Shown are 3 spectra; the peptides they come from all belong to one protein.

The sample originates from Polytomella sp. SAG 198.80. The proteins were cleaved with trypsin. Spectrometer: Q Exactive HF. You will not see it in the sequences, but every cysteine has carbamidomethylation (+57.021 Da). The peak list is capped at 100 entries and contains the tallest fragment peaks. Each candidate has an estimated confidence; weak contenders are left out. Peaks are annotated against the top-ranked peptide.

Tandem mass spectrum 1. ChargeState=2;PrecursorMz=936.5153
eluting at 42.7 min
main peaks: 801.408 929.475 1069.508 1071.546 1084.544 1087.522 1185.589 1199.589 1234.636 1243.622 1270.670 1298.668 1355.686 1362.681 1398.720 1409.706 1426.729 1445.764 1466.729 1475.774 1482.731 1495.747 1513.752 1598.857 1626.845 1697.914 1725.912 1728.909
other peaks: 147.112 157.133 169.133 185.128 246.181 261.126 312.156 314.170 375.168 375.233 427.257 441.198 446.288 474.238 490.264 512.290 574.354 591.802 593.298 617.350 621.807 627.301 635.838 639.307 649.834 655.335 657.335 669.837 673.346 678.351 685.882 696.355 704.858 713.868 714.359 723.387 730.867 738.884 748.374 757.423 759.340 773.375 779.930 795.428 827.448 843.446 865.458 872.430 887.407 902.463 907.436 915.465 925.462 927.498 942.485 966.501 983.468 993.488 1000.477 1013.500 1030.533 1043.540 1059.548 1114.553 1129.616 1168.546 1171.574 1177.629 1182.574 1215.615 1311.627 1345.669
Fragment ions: [(147.112, "y1 +K"), (246.181, "y2 +V"), (574.354, "y6"), (617.350, "y11++"), (1445.764, "y13 +PD"), (723.387, "y13++"), (779.930, "y14++ +L"), (185.128, "b2 +AI"), (314.170, "b3 +E"), (427.257, "b4 +L"), (795.428, "b7 +PDR"), (1071.546, "b9 +FE"), (1185.589, "b10 +N"), (593.298, "b10++"), (1298.668, "b11 +I"), (649.834, "b11++"), (1355.686, "b12 +G"), (678.351, "b12++"), (1426.729, "b13 +A"), (713.868, "b13++"), (1513.752, "b14 +S"), (1626.845, "b15 +L"), (1725.912, "b16 +V"), (669.837, "b12-NH3++"), (1409.706, "b13-NH3"), (704.858, "b13-H2O++"), (1495.747, "b14-H2O"), (748.374, "b14-H2O++"), (157.133, "a2"), (1270.670, "a11"), (1598.857, "a15"), (1697.914, "a16"), (927.498, "precursor-H2O++"), (759.340, "internal PDRFEN")]
Interpretation: AIELPDRFENIGASLVK
Probability: 99%

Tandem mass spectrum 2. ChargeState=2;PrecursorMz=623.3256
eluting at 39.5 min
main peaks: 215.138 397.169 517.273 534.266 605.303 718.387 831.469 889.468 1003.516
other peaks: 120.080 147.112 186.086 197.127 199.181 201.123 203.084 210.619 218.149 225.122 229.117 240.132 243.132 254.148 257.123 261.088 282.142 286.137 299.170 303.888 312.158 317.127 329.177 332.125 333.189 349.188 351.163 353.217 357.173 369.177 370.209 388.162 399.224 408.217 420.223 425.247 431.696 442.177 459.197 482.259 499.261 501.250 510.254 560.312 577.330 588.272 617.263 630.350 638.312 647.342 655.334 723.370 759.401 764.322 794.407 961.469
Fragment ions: [(147.112, "y1 +K"), (218.149, "y2 +A"), (349.188, "y3 +M"), (420.223, "y4 +A"), (534.266, "y5 +N"), (605.303, "y6 +A"), (718.387, "y7 +I"), (831.469, "y8 +L"), (1003.516, "y10 +GD"), (243.132, "b2 +EI"), (201.123, "y2-NH3"), (588.272, "y6-NH3"), (225.122, "b2-H2O"), (282.142, "b3-H2O"), (397.169, "b4-H2O"), (510.254, "b5-H2O"), (215.138, "a2"), (186.086, "internal AN"), (203.084, "internal AM"), (229.117, "internal DL"), (257.123, "internal ANA"), (286.137, "internal IGD"), (299.170, "internal IAN"), (317.127, "internal NAM"), (370.209, "internal IANA"), (388.162, "internal ANAM"), (399.224, "internal IGDL")]
Interpretation: EIGDLIANAMAK
Probability: 99%

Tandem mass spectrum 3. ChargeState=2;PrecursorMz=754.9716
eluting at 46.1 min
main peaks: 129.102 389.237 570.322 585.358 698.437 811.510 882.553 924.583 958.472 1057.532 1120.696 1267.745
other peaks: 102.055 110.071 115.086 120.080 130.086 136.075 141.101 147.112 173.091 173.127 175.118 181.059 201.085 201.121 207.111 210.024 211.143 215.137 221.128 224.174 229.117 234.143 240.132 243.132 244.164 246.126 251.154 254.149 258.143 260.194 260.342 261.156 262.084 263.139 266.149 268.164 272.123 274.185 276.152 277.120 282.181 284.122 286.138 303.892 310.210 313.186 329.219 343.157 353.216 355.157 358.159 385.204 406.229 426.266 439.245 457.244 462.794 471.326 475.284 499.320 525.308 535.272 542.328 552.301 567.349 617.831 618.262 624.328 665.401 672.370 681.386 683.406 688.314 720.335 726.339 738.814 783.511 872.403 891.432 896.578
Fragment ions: [(147.112, "y1 +K"), (276.152, "y2 +E"), (389.237, "y3 +L"), (585.358, "y5 +PV"), (698.437, "y6 +L"), (882.553, "y8 +AL"), (1267.745, "y12"), (329.219, "b3 +KIS"), (499.320, "b5 +GL"), (811.510, "b8 +QAL"), (924.583, "b9 +L"), (462.794, "b9++"), (1120.696, "b11 +PV"), (129.102, "y1-H2O"), (130.086, "y1-NH3"), (258.143, "y2-H2O"), (567.349, "y5-H2O"), (224.174, "b2-H2O"), (681.386, "b7-NH3"), (471.326, "a5"), (173.127, "internal IS-CO"), (201.121, "internal IS"), (211.143, "internal LP"), (215.137, "internal LE-CO"), (243.132, "internal LE"), (310.210, "internal LPV"), (313.186, "internal LQA"), (426.266, "internal LQAL"), (102.055, "imm(E)")]
Interpretation: KISGLQALLPVLEK
Probability: 99%

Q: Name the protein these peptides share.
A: Uncharacterized protein (PPAR00522_LOCUS16354, A0A7S0V829, Polytomella parva).

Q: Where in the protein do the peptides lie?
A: AIELPDRFENIGASLVK (86-102), EIGDLIANAMAK (184-195), KISGLQALLPVLEK (253-266).

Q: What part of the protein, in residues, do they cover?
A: 43 out of 409 residues (11%).